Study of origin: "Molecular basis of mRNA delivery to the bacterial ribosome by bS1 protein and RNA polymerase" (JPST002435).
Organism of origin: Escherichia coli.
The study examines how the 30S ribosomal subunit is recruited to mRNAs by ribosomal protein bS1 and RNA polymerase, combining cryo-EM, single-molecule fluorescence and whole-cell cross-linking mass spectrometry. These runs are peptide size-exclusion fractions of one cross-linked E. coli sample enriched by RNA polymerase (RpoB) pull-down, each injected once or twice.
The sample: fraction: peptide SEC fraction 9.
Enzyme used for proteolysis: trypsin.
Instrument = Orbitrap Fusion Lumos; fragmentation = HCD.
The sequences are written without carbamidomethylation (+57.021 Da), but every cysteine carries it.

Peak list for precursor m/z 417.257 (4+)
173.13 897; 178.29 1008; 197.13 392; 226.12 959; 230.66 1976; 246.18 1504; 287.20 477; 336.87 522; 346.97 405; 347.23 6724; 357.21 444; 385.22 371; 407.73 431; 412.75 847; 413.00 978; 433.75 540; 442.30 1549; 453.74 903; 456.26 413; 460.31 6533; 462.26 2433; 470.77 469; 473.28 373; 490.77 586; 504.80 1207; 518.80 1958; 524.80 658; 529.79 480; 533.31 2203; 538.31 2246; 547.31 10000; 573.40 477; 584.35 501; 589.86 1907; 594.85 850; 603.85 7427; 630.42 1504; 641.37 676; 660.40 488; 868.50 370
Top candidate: LRDAKPQGGIGLLTVK
Posterior probability: 99%
Share of listed intensity explained: 80%
Cleavages seen: 10 of 15
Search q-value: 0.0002
From protein: Bifunctional protein GlmU (glmU, P0ACC8)
Protein positions: 117-132
Organism: Escherichia coli
Observed mass: 1664.999 Da
Peak identities: {"internal PQ": 226.12, "y4^2": 230.66, "y2": 246.18, "y5^2": 287.20, "y3": 347.23, "b3": 385.22, "prec-18^4": 412.75, "prec-17^4": 413.00, "b8^2": 433.75, "y4-18": 442.30, "b9-17^2": 453.74, "b4": 456.26, "y4": 460.31, "b9^2": 462.26, "b10^2": 518.80, "b11-18^2": 538.31, "b11^2": 547.31, "y5": 573.40, "b5": 584.35, "b12-18^2": 594.85, "b12^2": 603.85, "y6": 630.42, "b13^2": 660.40}